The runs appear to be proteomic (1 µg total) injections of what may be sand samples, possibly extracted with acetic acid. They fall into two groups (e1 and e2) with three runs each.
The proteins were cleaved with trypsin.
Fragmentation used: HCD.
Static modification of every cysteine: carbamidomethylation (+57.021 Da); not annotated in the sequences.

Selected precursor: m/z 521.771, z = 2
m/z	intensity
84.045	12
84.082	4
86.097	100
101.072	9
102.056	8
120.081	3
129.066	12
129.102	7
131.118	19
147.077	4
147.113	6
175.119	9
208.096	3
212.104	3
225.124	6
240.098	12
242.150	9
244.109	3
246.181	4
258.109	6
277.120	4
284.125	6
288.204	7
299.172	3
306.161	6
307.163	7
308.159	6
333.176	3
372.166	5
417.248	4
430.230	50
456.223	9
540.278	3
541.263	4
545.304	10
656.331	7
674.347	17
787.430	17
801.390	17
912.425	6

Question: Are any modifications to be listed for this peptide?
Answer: Modifications to report: none.

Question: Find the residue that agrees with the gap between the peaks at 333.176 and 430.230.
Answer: The interval measures 97.054 and matches proline (P), residue mass 97.053.

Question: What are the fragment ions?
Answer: 147.11 (y1 +K), 333.18 (y3 +GE), 430.23 (y4 +P), 801.39 (y7 +GWQ), 242.15 (b2 +IQ), 299.17 (b3 +G), 129.10 (y1-H2O), 540.28 (y5-H2O), 541.26 (y5-NH3), 912.43 (y8-NH3), 456.22 (y8-H2O++), 225.12 (b2-NH3), 244.11 (internal-GW), 284.13 (internal-PGE), 372.17 (internal-QGW), 84.05 (E-H2O immonium), 84.08 (K-NH3 immonium), 86.10 (L/I immonium), 101.07 (Q immonium), 102.06 (E immonium)

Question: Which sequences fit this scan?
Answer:
1) IQGWQPGEK (confident, 99%)